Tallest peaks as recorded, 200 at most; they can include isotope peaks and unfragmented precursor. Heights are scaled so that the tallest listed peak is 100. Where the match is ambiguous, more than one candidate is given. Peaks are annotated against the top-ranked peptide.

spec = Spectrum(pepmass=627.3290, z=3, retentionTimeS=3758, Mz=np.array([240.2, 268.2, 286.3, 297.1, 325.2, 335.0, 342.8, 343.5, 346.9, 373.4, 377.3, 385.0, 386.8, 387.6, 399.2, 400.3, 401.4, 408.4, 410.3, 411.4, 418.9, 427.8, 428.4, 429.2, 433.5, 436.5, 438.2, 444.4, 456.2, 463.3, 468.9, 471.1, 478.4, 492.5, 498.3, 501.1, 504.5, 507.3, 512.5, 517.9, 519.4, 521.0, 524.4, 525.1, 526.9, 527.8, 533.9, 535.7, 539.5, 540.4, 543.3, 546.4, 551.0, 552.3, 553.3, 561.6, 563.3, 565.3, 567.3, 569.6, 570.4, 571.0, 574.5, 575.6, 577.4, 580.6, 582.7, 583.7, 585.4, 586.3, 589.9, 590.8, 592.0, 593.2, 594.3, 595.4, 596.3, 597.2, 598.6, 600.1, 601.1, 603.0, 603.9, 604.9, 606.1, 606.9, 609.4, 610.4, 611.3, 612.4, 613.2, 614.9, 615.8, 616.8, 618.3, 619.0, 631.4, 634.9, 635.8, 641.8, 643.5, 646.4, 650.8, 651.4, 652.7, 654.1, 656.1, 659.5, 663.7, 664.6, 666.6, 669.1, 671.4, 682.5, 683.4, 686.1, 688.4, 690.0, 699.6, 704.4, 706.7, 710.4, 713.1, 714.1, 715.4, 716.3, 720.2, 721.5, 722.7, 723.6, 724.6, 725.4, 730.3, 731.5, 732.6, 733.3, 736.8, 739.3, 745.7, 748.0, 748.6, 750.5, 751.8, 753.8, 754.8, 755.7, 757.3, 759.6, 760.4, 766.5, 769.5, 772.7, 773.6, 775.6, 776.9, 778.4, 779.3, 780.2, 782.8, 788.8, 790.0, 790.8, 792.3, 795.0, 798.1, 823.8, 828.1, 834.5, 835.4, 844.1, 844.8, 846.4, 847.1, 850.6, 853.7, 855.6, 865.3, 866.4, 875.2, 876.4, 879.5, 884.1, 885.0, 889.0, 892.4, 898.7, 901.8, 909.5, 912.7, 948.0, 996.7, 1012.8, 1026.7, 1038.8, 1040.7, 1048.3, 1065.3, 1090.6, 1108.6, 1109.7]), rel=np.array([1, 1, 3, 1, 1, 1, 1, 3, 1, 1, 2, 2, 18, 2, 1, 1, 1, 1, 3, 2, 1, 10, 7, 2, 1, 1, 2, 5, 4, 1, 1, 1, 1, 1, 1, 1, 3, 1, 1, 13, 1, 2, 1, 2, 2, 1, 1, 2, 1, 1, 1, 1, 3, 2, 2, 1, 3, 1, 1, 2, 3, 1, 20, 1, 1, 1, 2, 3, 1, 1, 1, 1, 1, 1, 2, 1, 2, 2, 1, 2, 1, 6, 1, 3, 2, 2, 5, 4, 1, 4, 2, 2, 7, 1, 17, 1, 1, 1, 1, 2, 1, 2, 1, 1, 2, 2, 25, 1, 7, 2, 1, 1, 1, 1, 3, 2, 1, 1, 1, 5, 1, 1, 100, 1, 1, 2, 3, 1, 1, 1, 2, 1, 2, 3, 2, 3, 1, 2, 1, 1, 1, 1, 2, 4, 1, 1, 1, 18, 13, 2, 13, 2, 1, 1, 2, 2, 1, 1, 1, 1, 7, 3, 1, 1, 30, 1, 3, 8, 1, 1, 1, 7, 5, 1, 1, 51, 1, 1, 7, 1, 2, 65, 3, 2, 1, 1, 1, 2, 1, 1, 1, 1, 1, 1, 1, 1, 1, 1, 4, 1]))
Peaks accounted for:
386.8  y7(2+)
444.4  y8(2+)
456.2  b5
517.9  y9(2+)
553.3  b6-NH3
570.4  b6
574.5  y10(2+)
656.1  y11(2+)
713.1  y12(2+)
716.3  b7-NH3
733.3  b7
760.4  y13-H2O(2+)
769.5  y13(2+)
798.1  y14(2+)
846.4  b8
855.6  y15(2+)
884.1  y16(2+)
1108.6  b10
1109.7  b10+i
Proposed peptides:
1. IGDGINYLFDSGVRPTR: 99%
PTMs: none
Molecular formula: C83H130N24O26
Intensity explained: 52%
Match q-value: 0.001
Protein: MACPF domain-containing protein (A0A8W8KSJ3)
Residues: 99-115
Organism: Magallana gigas
Neutral mass: 1878.965 Da
Stretches of unproven order: S11-R17

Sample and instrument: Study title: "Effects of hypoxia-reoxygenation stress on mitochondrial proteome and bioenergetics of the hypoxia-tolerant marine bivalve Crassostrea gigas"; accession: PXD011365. This one is from Magallana gigas. Conditions of this sample: material: gill mitochondria. Peptides were produced with trypsin as the protease. The spectra were recorded with CID fragmentation. Expect fragment mass errors of up to 0.5 m/z.